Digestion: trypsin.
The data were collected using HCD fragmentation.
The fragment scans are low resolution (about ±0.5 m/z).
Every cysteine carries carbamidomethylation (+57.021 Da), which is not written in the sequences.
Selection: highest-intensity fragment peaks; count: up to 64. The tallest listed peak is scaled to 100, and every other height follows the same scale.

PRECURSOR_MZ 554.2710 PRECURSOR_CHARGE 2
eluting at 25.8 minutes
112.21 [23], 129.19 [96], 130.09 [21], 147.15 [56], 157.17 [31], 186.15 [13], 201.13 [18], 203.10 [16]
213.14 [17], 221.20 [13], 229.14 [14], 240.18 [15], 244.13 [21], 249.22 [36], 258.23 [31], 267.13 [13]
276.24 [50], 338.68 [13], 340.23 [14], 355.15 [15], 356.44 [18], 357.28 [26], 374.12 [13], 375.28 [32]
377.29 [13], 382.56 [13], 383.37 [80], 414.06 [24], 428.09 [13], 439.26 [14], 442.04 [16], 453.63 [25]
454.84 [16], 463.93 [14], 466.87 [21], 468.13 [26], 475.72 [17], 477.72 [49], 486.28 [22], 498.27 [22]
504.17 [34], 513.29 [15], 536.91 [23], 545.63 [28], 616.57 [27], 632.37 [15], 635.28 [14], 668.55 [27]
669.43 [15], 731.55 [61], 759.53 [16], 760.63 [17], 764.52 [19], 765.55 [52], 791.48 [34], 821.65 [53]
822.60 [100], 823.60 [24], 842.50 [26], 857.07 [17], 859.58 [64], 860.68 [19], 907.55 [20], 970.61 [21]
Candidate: M[Oxidation]TQDLQVEK
ID confidence: very strong
Calculated mass: 1106.5278 Da; Error: -0.3 ppm; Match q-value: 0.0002; Protein match: Peptidyl-prolyl cis-trans isomerase (DR_1839, Q9RTC6); Taxon: Deinococcus radiodurans; Observed mass: 1106.527 Da; Residues whose order the peaks leave open: M1-T2, L5-Q6
Assignments: 147.15 = y1 | 276.24 = y2 | 375.28 = y3 | 616.57 = y5 | 731.55 = y6 | 859.58 = y7 | 249.22 = b2 | 377.29 = b3 | 129.19 = y1-H2O | 258.23 = y2-H2O | 842.50 = y7-NH3 | 221.20 = a2 | 357.28 = y3-H2O or y6-H2O++ | 545.63 = precursor-H2O++ | 860.68 = y7 13C